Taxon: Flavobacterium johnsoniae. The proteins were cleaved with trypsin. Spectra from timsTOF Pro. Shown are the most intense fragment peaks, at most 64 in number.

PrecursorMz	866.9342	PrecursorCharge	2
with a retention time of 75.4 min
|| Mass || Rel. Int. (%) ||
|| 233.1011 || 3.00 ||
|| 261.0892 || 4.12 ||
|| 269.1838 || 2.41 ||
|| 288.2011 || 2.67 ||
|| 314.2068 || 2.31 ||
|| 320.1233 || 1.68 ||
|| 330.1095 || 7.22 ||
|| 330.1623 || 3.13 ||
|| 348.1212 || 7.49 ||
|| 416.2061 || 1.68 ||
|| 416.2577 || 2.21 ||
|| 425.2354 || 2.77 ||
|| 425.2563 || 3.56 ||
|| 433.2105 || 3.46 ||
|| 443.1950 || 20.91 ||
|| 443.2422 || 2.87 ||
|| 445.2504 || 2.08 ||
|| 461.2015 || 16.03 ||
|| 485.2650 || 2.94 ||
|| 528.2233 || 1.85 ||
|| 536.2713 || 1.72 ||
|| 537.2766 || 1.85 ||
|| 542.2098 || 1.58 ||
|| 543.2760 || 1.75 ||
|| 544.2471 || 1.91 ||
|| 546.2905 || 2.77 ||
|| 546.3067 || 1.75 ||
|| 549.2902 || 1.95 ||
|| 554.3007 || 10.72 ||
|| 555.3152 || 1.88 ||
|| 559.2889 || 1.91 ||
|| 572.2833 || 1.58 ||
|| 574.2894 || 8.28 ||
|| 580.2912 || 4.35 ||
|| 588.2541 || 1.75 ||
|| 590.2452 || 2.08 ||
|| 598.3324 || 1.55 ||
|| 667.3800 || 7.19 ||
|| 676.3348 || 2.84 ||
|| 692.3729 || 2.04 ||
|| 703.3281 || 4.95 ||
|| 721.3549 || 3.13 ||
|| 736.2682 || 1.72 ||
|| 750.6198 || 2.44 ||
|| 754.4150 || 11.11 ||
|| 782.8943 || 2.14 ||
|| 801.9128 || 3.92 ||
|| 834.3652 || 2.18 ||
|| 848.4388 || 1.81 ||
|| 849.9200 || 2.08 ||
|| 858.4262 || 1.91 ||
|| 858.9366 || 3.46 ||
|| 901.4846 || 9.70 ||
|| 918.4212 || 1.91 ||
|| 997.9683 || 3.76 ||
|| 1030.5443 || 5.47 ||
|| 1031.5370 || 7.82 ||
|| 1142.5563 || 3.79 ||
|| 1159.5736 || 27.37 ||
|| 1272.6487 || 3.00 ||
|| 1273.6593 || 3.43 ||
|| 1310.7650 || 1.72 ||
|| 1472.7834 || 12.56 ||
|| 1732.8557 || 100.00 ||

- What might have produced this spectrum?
  MESLIEEFSLEHIR
Estimated confidence: 99%
Not ruled out: none close

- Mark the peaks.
  261.09 = b2; 288.20 = y2; 314.21 = internal-SLI; 320.12 = a3; 330.11 = b3-H2O; 330.16 = internal-ESL; 348.12 = b3; 425.26 = y3; 433.21 = a4; 443.20 = b4-H2O; 461.20 = b4; 537.28 = y4-NH3; 546.29 = a5; 554.30 = y4; 574.29 = b5; 580.29 = y9++; 667.38 = y5; 703.33 = b6; 754.42 = y6; 858.43 = precursor-NH3++; 901.48 = y7; 1030.54 = y8; 1142.56 = y9-NH3; 1159.57 = y9; 1272.65 = y10; 1273.66 = y10 M+1; 1472.78 = y12; 1732.86 = precursor

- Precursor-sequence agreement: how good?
  m/z (calc) = 866.9324; error = +2.1 ppm.